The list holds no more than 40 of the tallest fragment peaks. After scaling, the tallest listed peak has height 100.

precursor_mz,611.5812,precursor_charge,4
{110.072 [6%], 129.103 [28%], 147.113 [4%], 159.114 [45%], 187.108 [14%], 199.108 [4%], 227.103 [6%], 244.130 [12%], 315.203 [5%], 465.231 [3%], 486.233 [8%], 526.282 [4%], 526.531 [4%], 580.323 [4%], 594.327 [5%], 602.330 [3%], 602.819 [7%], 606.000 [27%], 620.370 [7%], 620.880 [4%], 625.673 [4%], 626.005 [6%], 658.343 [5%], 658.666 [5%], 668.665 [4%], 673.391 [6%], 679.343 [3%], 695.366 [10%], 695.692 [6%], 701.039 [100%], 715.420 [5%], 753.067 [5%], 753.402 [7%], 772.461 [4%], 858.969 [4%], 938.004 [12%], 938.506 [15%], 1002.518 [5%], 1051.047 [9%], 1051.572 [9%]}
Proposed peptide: SVGVPESAGEKESLTEKGGLRGQK
Confidence in the match: 0.90
PTMs: none
Formula: C102H175N31O38
Theoretical neutral mass: 2442.2714 Da
Share of listed intensity explained: 68%
Cleavages seen: 8 of 23
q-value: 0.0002
Organism: Acididesulfobacillus acetoxydans
Neutral mass: 2442.296 Da
Fragment assignments: 129.10 = y1-H2O; 147.11 = y1; 159.11 = a2; 187.11 = b2; 199.11 = internal-PE-CO; 227.10 = internal-PE; 244.13 = b3; 625.67 = y18³⁺; 626.01 = y18³⁺ isotope; 701.04 = y20³⁺; 715.42 = y7; 753.07 = y22³⁺; 753.40 = y22³⁺ isotope; 858.97 = y16²⁺; 938.00 = y18²⁺; 938.51 = y18²⁺ isotope; 1002.52 = y19²⁺; 1051.05 = y20²⁺

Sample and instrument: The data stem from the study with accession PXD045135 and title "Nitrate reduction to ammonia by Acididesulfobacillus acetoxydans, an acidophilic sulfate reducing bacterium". Source organism: Acididesulfobacillus acetoxydans. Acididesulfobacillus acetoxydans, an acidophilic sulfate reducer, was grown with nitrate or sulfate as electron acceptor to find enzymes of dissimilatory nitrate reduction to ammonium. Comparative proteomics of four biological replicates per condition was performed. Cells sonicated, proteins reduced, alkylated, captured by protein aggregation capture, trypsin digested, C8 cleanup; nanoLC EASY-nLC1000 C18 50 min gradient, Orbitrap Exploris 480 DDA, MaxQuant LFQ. Sample details: strain: DSM 29876; material: cells; medium: anoxic basal medium with glycerol and yeast extract; time: mid-exponential phase; treatment: sulfate as electron acceptor (20 mM sulfate). Proteins were cut into peptides with trypsin. Setup: Orbitrap Exploris 480, HCD.